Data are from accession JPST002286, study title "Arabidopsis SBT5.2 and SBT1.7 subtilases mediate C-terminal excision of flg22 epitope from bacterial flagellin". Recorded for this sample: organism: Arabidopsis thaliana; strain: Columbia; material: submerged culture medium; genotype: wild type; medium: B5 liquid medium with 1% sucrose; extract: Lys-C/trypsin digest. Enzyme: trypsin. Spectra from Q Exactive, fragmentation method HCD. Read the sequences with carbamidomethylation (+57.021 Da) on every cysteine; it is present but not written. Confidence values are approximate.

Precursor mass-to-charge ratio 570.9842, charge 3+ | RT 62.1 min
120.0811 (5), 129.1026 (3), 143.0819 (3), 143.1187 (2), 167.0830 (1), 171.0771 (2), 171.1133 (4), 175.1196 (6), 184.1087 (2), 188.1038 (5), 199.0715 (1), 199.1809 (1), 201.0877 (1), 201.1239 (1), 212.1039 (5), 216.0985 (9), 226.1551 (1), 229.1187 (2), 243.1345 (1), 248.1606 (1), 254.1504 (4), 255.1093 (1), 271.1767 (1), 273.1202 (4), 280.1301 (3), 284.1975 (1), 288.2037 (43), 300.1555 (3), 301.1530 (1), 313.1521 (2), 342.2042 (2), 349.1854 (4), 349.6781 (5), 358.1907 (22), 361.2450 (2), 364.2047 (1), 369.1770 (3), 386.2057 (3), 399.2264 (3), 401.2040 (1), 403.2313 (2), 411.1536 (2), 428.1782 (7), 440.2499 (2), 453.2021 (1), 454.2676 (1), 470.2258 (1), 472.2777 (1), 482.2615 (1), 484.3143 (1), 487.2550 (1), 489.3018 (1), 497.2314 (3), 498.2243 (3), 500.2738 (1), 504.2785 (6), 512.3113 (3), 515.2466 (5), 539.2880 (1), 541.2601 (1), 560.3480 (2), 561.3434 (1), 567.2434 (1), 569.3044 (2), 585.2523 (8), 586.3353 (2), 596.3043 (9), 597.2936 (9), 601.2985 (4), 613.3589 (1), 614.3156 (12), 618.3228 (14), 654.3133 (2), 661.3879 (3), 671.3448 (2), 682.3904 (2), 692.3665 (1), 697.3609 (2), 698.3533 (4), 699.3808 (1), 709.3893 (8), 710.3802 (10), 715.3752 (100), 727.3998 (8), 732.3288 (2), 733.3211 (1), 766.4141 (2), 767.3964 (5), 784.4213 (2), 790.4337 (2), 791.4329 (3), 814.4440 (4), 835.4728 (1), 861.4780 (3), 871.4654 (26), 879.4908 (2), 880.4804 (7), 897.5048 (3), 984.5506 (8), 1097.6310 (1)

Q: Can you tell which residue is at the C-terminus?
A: Arginine, R.

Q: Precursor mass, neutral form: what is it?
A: 1709.931 Da, obtained as 3 × (m/z − 1.00728).

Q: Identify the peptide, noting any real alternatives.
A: NTGIEVIIGVPNTDLR (prob. 99%)

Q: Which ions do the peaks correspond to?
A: int. GI-CO = 143.1187; int. GI = 171.1133; y1 = 175.1196; int. PN-CO = 184.1087; a2 = 188.1038; b2-NH3 = 199.0715; int. EV-CO = 201.1239; int. PN = 212.1039; b2 = 216.0985; int. EV = 229.1187; int. IE = 243.1345; int. GVP = 254.1504; b3-H2O = 255.1093; y2-NH3 = 271.1767; b3 = 273.1202; int. IIG = 284.1975; y2 = 288.2037; int. GIE = 300.1555; y5-NH3 2+ = 301.1530; int. PNT = 313.1521; int. IEV = 342.2042; y6-H2O 2+ = 349.1854; y6-NH3 2+ = 349.6781; y6 2+ = 358.1907; b4-NH3 = 369.1770; b4 = 386.2057; int. GIEV = 399.2264; int. TGIE = 401.2040; y3 = 403.2313; int. PNTD = 428.1782; y4-NH3 = 487.2550; b5-H2O = 497.2314; b5-NH3 = 498.2243; y4 = 504.2785; b5 = 515.2466; int. PNTDL = 541.2601; b6-H2O = 596.3043; b6-NH3 = 597.2936; y5-NH3 = 601.2985; b6 = 614.3156; y5 = 618.3228; y6-H2O = 697.3609; y6-NH3 = 698.3533; b7-H2O = 709.3893; b7-NH3 = 710.3802; y6 = 715.3752; b7 = 727.3998; y15-NH3 2+ = 790.4337; y7 = 814.4440; y8 = 871.4654; b9-H2O = 879.4908; b9-NH3 = 880.4804; b9 = 897.5048; y9 = 984.5506; y10 = 1097.6310

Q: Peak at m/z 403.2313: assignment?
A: The peak at m/z 403.2313 belongs to y3, i.e. the last 3 residues (DLR), charge 1+.

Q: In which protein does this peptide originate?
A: Probable glucan endo-1,3-beta-glucosidase At4g16260 (At4g16260, Q8VZJ2, Arabidopsis thaliana), residues 68 to 83 (not unique: other genes encoding it, 5).

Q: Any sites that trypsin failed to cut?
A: No.

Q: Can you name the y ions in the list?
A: y1, y2, y3, y4, y5, y6, y7, y8, y9 and y10.